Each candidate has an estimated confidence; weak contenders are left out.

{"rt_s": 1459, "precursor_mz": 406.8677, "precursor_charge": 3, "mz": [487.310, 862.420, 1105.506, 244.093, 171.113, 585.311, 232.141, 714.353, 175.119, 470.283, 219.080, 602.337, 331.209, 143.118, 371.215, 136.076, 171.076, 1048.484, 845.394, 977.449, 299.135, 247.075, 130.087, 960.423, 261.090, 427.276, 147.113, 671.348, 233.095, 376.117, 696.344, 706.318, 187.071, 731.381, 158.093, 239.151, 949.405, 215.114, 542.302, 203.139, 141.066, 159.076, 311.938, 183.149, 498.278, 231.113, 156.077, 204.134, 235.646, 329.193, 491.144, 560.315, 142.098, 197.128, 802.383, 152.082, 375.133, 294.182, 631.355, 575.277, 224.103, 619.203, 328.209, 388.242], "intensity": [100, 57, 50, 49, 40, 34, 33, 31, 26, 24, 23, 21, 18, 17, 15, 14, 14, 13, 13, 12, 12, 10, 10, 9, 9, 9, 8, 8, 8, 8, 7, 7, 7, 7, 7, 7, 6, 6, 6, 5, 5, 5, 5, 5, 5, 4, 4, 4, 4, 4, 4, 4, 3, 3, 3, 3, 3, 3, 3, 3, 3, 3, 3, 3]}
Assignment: LGADMEDVRGR
Assignment confidence: 0.99
Competing matches: none
Mods: none
Elemental formula: C48H83N17O18S
Monoisotopic mass: 1217.5823 Da
Intensity explained: 76%
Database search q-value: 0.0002
Measured neutral mass: 1217.581 Da
Fragment ions:
175.119  y1
232.141  y2
388.242  y3
487.310  y4
602.337  y5
731.381  y6
862.420  y7
977.449  y8
1048.484  y9
1105.506  y10
171.113  b2
158.093  y1-NH3
215.114  y2-NH3
371.215  y3-NH3
470.283  y4-NH3
235.646  y4-NH3++
585.311  y5-NH3
714.353  y6-NH3
845.394  y7-NH3
960.423  y8-NH3
143.118  a2
159.076  int. AD-CO
187.071  int. AD
219.080  int. DM-CO
233.095  int. ME-CO
244.093  int. GAD
247.075  int. DM
261.090  int. ME
375.133  int. GADM
376.117  int. DME
491.144  int. DMED

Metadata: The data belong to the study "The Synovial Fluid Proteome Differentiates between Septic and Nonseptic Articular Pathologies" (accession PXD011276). Sample from Equus caballus. The sample: material: synovial fluid; health: osteochondrosis; extract: ProteoMiner low-abundance protein enrichment, on-bead tryptic digest. The protein sample was treated with trypsin for digestion. The instrument in this experiment was Q Exactive.